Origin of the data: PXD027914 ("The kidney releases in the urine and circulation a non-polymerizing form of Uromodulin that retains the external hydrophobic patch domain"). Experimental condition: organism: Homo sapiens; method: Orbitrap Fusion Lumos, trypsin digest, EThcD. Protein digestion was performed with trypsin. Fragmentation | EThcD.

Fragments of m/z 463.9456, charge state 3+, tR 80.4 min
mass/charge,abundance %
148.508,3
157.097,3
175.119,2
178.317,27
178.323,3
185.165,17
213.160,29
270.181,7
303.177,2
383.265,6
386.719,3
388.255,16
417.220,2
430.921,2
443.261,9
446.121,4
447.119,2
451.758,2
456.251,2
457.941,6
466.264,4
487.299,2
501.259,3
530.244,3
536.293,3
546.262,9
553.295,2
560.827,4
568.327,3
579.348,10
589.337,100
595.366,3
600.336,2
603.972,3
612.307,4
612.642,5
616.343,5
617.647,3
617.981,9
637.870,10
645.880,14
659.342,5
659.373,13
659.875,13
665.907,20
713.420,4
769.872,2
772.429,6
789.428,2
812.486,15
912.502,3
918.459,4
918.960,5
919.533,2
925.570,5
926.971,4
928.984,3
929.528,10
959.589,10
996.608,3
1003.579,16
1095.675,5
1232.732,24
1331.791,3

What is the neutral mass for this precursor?
Evaluating 3 × (m/z − 1.00728) gives 1388.815 Da.

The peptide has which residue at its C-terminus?
Arginine [R].

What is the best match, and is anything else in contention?
* VLGTDPLVLAVHR	secure

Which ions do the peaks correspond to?
175.119,y1
595.366,y5
560.827,y10^2+
589.337,y11^2+
645.880,y12^2+
430.921,y12^3+
466.264,z4
579.348,z5
1003.579,z9
637.870,z12^2+
213.160,b2
270.181,b3
388.255,c4
600.336,c6
713.420,c7
812.486,c8
925.570,c9
996.608,c10
1095.675,c11
1232.732,c12
185.165,a2
457.941,parent-18^3+
383.265,int VLAV